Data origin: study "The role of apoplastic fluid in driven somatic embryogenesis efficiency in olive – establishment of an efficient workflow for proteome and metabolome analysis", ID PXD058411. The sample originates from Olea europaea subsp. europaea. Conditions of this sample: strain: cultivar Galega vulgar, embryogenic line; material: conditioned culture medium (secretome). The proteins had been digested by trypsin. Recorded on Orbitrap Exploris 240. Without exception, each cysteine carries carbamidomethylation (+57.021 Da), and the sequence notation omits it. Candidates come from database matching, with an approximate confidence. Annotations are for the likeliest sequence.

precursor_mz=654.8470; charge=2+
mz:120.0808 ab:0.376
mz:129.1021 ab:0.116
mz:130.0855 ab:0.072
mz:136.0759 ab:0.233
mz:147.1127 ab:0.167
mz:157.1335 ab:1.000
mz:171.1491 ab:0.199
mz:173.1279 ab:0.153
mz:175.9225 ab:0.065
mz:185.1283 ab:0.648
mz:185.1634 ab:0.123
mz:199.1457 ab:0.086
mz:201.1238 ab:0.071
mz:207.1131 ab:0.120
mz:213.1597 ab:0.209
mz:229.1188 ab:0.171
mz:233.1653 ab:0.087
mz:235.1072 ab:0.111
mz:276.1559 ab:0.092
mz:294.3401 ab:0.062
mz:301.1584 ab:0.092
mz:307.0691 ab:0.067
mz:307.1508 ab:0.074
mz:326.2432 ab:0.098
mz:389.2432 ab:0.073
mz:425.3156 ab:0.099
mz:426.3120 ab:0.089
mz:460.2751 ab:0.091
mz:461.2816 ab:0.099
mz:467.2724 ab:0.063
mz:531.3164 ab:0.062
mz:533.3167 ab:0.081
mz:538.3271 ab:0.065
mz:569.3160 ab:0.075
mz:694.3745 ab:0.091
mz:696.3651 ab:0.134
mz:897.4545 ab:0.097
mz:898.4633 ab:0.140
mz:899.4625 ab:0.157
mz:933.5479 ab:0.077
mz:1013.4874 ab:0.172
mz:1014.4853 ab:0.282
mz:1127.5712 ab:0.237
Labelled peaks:
129.10: y1-H2O
130.09: y1-NH3
136.08: immonium Y
147.11: y1
157.13: a2
185.13: b2
276.16: y2
389.24: y3
460.28: y4
531.32: y5
694.37: y6
Assignment: ALLDAMYAALEK
Probability: 99%
Modified residues: none
Molecular formula: C59H97N13O18S
Calculated mass: 1307.6795 Da
Matched intensity: 40%
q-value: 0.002
Protein: Glucan endo-1,3-beta-glucosidase, acidic-like (OLEA9_A106246, A0A8S0UQC7)
Measured neutral mass: 1307.679 Da
Peptide ends: one end was not made by the enzyme